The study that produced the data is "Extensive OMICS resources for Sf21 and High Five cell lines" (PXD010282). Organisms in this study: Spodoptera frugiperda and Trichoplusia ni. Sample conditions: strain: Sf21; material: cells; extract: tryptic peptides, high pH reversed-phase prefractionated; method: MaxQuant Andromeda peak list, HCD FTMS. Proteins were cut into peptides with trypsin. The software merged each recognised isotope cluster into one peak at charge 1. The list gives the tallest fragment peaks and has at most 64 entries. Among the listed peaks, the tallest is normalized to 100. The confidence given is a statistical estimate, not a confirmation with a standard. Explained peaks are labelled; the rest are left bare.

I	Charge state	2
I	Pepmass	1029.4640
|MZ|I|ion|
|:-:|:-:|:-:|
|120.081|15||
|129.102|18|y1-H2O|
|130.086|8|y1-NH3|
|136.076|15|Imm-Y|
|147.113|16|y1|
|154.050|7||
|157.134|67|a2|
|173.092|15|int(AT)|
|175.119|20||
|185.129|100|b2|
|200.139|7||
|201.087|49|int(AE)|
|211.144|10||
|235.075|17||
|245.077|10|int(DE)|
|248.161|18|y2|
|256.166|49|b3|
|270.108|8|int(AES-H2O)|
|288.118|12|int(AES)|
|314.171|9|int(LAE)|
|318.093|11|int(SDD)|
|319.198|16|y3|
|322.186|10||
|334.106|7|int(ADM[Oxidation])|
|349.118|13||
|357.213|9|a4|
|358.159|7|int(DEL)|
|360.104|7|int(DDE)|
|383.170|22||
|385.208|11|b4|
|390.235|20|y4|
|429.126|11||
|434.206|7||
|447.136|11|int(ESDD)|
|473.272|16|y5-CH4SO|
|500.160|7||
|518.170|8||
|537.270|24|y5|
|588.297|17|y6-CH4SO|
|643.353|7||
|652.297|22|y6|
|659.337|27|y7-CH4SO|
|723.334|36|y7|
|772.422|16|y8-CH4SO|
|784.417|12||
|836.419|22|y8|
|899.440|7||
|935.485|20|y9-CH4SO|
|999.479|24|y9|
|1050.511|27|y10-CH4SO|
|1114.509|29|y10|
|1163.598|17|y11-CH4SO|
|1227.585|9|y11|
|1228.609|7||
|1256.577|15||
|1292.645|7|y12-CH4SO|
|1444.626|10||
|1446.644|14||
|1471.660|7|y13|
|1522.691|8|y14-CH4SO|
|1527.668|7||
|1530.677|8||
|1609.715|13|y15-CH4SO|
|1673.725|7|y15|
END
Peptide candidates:
1) ALAESDDELDYLADM[Oxidation]AATK: 0.99
Modified residues: oxidation on M15; Matched intensity: 78%; Cleavages seen: 15 of 18; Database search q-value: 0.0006; Residues whose order the peaks leave open: A1-L2, S5-D6, D7-E8